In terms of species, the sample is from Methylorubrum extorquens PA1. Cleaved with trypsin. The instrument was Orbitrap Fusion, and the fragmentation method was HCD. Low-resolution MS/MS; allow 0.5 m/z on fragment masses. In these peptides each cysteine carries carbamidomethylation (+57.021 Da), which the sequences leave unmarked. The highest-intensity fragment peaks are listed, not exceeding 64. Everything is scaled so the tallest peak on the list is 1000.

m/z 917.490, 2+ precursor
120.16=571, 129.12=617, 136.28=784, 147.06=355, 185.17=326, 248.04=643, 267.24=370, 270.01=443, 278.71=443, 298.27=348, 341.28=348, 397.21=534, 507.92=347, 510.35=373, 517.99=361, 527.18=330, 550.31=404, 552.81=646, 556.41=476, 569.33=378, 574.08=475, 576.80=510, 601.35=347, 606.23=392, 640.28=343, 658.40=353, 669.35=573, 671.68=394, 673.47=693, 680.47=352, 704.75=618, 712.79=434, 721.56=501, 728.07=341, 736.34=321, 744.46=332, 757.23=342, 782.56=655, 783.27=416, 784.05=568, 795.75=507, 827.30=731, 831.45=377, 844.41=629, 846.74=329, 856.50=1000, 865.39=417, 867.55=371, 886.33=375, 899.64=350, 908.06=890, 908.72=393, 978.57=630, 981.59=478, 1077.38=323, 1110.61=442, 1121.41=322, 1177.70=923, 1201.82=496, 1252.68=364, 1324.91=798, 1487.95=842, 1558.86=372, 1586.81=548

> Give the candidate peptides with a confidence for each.
IRLVSTADTGYFYVTK
Confidence: 0.99

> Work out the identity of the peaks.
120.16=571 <imm F>, 129.12=617 <y1-H2O>, 136.28=784 <imm Y>, 147.06=355 <y1>, 185.17=326 <unassigned>, 248.04=643 <y2>, 267.24=370 <unassigned>, 270.01=443 <unassigned>, 278.71=443 <unassigned>, 298.27=348 <unassigned>, 341.28=348 <unassigned>, 397.21=534 <unassigned>, 507.92=347 <unassigned>, 510.35=373 <y4>, 517.99=361 <unassigned>, 527.18=330 <unassigned>, 550.31=404 <unassigned>, 552.81=646 <unassigned>, 556.41=476 <unassigned>, 569.33=378 <b5>, 574.08=475 <unassigned>, 576.80=510 <unassigned>, 601.35=347 <unassigned>, 606.23=392 <unassigned>, 640.28=343 <unassigned>, 658.40=353 <unassigned>, 669.35=573 <unassigned>, 671.68=394 <unassigned>, 673.47=693 <unassigned>, 680.47=352 <unassigned>, 704.75=618 <unassigned>, 712.79=434 <unassigned>, 721.56=501 <unassigned>, 728.07=341 <unassigned>, 736.34=321 <unassigned>, 744.46=332 <unassigned>, 757.23=342 <unassigned>, 782.56=655 <unassigned>, 783.27=416 <y14(2+)>, 784.05=568 <unassigned>, 795.75=507 <unassigned>, 827.30=731 <unassigned>, 831.45=377 <unassigned>, 844.41=629 <unassigned>, 846.74=329 <unassigned>, 856.50=1000 <b8>, 865.39=417 <unassigned>, 867.55=371 <unassigned>, 886.33=375 <unassigned>, 899.64=350 <unassigned>, 908.06=890 <unassigned>, 908.72=393 <p-H2O(2+)>, 978.57=630 <y8>, 981.59=478 <unassigned>, 1077.38=323 <unassigned>, 1110.61=442 <unassigned>, 1121.41=322 <unassigned>, 1177.70=923 <b11>, 1201.82=496 <unassigned>, 1252.68=364 <unassigned>, 1324.91=798 <b12>, 1487.95=842 <b13>, 1558.86=372 <unassigned>, 1586.81=548 <b14>

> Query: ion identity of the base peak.
The m/z 856.50 peak is b8, meaning the first 8 residues (IRLVSTAD), charge 1+.